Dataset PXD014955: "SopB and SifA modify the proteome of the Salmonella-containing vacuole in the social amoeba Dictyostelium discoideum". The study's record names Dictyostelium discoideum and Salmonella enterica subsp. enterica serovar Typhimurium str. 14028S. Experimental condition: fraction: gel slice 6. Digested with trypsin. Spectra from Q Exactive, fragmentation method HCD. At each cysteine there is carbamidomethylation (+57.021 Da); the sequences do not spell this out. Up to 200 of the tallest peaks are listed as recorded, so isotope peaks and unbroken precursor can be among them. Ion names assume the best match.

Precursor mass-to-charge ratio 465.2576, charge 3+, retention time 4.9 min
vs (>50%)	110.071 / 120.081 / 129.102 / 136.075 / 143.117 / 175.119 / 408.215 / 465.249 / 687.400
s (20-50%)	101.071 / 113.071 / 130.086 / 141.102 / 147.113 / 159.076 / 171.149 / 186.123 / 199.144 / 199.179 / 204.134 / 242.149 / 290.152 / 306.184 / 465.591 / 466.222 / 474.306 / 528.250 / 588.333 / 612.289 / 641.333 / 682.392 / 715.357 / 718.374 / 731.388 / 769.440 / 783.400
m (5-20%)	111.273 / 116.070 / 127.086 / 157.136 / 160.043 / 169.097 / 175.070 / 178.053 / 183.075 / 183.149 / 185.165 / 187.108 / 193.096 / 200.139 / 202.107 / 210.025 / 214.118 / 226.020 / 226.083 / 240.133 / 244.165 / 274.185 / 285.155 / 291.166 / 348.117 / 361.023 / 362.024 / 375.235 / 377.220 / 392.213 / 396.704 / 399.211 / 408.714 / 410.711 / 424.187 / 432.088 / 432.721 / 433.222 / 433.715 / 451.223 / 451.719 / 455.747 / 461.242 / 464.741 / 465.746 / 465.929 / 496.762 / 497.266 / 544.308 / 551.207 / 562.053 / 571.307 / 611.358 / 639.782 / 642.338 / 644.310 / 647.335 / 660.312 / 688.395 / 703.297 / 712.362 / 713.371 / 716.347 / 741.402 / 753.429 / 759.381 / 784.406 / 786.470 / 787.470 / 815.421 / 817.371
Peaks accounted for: 101.071 (Imm-Q) | 110.071 (Imm-H) | 175.119 (y1) | 274.185 (y2) | 306.184 (y5++) | 375.235 (y3) | 377.220 (y7++) | 392.213 (b7++) | 474.306 (y4) | 528.250 (b4) | 611.358 (y5) | 641.333 (b5) | 642.338 (b5 isotope) | 682.392 (y6) | 712.362 (b6) | 753.429 (y7) | 783.400 (b7) | 784.406 (b7 isotope)
Rank 1: RNEQIAAHVTVR (strong, 90%)
Mods: none; Calculated monoisotopic mass: 1392.7586 Da; Intensity explained: 22%; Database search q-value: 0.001; Protein: Large ribosomal subunit protein uL5 (rpl11, P16168); Measured neutral mass: 1392.751 Da; Order not shown by the fragments: R1-Q4